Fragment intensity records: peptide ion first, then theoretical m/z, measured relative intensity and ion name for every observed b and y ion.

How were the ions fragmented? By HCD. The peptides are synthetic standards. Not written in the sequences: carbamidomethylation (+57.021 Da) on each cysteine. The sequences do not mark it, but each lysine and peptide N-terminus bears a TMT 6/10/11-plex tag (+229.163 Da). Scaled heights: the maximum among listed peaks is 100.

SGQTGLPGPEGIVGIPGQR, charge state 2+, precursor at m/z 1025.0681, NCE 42
175.119 36 y1
303.178 4 y2
317.202 29 b1
360.199 4 y3
374.224 28 b2
457.252 78 y4
502.282 50 b3
570.336 8 y5
603.330 37 b4
627.357 20 y6
660.351 100 b5
726.426 13 y7
773.435 54 b6
774.431 12 y16++
839.510 3 y8
870.488 2 b7
896.531 24 y9
927.510 7 b8
1025.574 5 y10
1122.627 6 y11
1153.605 1 b10
1179.648 6 y12
1210.627 4 b11
1276.701 30 y13
1323.711 1 b12
1389.785 2 y14
1446.806 4 y15
1547.854 2 y16

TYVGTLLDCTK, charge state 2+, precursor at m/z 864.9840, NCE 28
331.218 56 b1
376.276 34 y1
477.323 15 y2
494.281 58 b2
593.350 70 b3
637.354 100 y3
650.371 16 b4
699.879 3 y10++
751.419 22 b5
752.381 32 y4
977.587 12 b7
978.549 15 y6
1079.597 6 y7
1092.614 32 b8
1136.618 30 y8
1235.687 9 y9
1252.645 2 b9
1353.692 1 b10
1398.750 7 y10

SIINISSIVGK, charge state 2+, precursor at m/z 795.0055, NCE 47
317.202 100 b1
376.276 12 y1
430.286 55 b2
433.297 28 y2
532.366 14 y3
543.370 24 b3
645.450 2 y4
657.413 29 b4
732.482 3 y5
770.497 6 b5
819.514 4 y6
857.529 4 b6
944.561 3 b7

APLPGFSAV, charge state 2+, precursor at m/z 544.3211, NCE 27
118.086 5 y1
189.123 16 y2
276.155 6 y3
301.207 3 b1
423.224 1 y4
511.344 100 b3
577.298 16 y6
665.418 42 b5
812.487 20 b6
899.519 17 b7
970.556 6 b8

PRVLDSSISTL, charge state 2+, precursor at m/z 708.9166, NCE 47
132.102 23 y1
233.150 22 y2
405.755 100 b5++
449.271 20 b6++
483.324 15 b2
492.787 25 b7++
582.393 6 b3
695.477 8 b4
810.503 59 b5
897.536 11 b6
984.568 17 b7

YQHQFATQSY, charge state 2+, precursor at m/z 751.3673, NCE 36
182.081 16 y1
269.113 7 y2
393.234 14 b1
397.172 1 y3
467.243 54 b5++
502.761 30 b6++
521.292 64 b2
553.285 7 b7++
617.314 4 b8++
658.351 100 b3
786.410 54 b4
933.478 32 b5
1004.515 19 b6
1105.563 4 b7

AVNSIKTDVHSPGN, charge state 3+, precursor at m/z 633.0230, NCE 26
133.061 3 y1
190.082 4 y2
287.135 100 y3
301.207 1 b1
374.167 34 y4
400.276 1 b2
511.226 6 y5
536.350 4 b6++
586.874 2 b7++
601.351 1 b4
610.294 16 y6
644.387 76 b8++
693.922 27 b9++
762.451 44 b10++
805.967 79 b11++

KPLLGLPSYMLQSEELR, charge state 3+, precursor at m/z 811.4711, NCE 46
175.119 67 y1
288.203 49 y2
294.218 35 b1++
342.744 20 b2++
399.286 84 b3++
417.246 18 y3
455.828 58 b4++
484.339 100 b5++
540.881 36 b6++
546.288 6 y4
587.428 94 b1
589.407 3 b7++
632.923 13 b8++
633.320 18 y5
684.481 7 b2
714.455 2 b9++
761.379 15 y6
797.565 19 b3
874.463 22 y7
910.649 14 b4
967.670 26 b5
1005.503 17 y8
1080.755 9 b6
1168.567 10 y9
1255.599 15 y10
1352.651 18 y11
1522.757 3 y13
1635.841 1 y14
1845.978 1 y16